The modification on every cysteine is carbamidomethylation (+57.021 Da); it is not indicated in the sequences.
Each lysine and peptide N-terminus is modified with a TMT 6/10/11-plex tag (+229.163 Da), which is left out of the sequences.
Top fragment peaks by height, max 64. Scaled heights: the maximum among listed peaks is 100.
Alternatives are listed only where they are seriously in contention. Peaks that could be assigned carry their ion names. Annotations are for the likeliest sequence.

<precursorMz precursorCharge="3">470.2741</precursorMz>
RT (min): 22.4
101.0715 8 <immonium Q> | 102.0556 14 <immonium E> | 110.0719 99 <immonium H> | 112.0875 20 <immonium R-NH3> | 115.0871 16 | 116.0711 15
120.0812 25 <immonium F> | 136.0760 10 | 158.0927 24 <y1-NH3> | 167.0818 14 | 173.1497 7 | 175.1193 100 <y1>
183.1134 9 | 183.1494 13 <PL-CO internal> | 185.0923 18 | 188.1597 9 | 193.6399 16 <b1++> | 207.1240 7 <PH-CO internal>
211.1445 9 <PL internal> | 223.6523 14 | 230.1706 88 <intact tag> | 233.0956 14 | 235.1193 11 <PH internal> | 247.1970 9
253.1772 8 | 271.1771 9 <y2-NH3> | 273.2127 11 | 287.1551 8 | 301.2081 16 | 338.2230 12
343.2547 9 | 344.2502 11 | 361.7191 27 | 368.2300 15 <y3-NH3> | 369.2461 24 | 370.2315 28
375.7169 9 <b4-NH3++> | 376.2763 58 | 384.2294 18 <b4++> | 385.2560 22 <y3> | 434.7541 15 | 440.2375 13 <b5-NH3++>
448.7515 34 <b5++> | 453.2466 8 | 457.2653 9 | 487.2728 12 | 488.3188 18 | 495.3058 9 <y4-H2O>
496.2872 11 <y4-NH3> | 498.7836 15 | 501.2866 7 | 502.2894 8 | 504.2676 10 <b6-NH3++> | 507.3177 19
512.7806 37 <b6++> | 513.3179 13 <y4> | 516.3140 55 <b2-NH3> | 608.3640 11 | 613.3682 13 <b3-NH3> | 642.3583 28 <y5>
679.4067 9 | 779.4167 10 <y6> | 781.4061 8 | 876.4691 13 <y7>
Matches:
#1 RFPHEQPLR: 0.99
Mods: only the fixed ones; Bond coverage: 7 of 8; From protein: Large ribosomal subunit protein mL38 (Mrpl38, Q8K2M0); Taxon: Mus musculus; Measured neutral mass: 1407.800 Da

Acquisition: In terms of species, the sample is from Mus musculus. Experimental condition: material: skeletal muscle. Digestion was done with trypsin. Data were collected on Q Exactive HF.